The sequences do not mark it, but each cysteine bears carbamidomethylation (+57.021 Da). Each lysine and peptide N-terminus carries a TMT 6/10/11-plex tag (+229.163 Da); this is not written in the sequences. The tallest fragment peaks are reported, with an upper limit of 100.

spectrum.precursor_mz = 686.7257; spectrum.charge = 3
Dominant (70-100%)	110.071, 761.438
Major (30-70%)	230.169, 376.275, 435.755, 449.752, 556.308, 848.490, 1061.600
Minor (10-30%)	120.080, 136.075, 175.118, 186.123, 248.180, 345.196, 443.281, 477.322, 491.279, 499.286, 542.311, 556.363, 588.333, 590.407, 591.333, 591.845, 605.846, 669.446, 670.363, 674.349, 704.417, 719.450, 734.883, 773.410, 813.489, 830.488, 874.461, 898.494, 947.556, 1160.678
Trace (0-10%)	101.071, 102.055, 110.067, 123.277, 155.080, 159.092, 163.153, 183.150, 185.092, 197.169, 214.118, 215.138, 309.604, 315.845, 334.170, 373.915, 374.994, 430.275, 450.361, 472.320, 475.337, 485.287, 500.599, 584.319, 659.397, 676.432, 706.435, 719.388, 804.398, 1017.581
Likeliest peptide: DVFLGHVNVEEITK - near certain
Modified residues: only the fixed ones | Matched intensity: 62% | Backbone bonds with an ion: 12 of 13 | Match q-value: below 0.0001 | Protein: complement subcomponent C1r (C1R, A0ABI7YST5) | Organism: Felis catus
Ion assignments: 102.055 -> imm(E) | 110.071 -> imm(H) | 120.080 -> imm(F) | 186.123 -> VN-28 internal | 214.118 -> VN internal | 215.138 -> IT internal | 230.169 -> cleaved tag | 345.196 -> b_1 | 376.275 -> y_1 | 449.752 -> b_6(2+) | 477.322 -> y_2 | 499.286 -> b_7(2+) | 556.308 -> b_8(2+) | 590.407 -> y_3 | 591.333 -> b_3 | 605.846 -> b_9(2+) | 670.363 -> b_10(2+) | 704.417 -> b_4 | 719.450 -> y_4 | 734.883 -> b_11(2+) | 761.438 -> b_5 | 830.488 -> y_5-18 | 848.490 -> y_5 | 898.494 -> b_6 | 947.556 -> y_6 | 1061.600 -> y_7 | 1160.678 -> y_8
Likely also present: GVGIISEGNETVEDIAAR/3 at m/z 687.03, with 175.118 -> y_1 | 430.275 -> y_4 | 443.281 -> b_3 | 556.363 -> b_4 | 669.446 -> b_5 | 674.349 -> y_6 | 773.410 -> y_7 | 874.461 -> y_8

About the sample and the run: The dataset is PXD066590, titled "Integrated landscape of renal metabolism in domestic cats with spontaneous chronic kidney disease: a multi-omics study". Organism(s): Felis catus. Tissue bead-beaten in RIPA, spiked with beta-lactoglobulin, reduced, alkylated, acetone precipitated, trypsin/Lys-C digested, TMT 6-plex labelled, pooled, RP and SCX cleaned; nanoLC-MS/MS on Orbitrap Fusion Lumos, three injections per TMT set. Conditions of this sample: material: kidney cortex. The protease used was trypsin. The measurements were made on Orbitrap Fusion Lumos.